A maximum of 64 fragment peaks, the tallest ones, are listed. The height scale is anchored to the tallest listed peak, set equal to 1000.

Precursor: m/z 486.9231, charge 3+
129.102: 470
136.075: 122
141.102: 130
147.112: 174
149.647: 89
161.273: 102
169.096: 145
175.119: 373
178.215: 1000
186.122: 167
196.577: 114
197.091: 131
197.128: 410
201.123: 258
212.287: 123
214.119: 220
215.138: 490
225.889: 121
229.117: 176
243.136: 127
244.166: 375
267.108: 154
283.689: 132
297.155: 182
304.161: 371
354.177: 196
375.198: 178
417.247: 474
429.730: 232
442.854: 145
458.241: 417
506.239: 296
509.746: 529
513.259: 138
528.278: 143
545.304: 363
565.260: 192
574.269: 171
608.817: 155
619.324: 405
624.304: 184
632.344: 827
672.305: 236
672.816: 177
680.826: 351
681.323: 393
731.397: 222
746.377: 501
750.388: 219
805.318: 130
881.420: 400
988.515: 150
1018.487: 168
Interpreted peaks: 175.119 -> y1; 215.138 -> a2; 243.136 -> b2; 304.161 -> y2; 417.247 -> y3; 528.278 -> y4-NH3; 545.304 -> y4; 608.817 -> y9 2+; 632.344 -> y5; 746.377 -> y6; 988.515 -> y7
Peptide: ELVEK[+114.0429]NSQLER
Match probability: 0.99
Chemical formula: C60H103N19O23 | Monoisotopic mass: 1457.7474 Da | Explained intensity: 28% | Bond coverage: 8 of 10 | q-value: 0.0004 | Protein match: TSC22 domain family protein 3 (TSC22D3, Q99576) | Position in protein: 82-92 | Observed mass: 1457.747 Da

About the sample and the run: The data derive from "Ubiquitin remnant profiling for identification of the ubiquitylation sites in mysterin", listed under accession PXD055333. Taxonomy: Homo sapiens. Conditions of this sample: strain: HEK293T; material: cells; genotype: mysterin ATPase mutant (K2426A/K2775A) overexpression; extract: K-ε-GG ubiquitin remnant peptide enrichment. Proteolytic enzyme: trypsin. Instrument and fragmentation method: Orbitrap Fusion Lumos, HCD.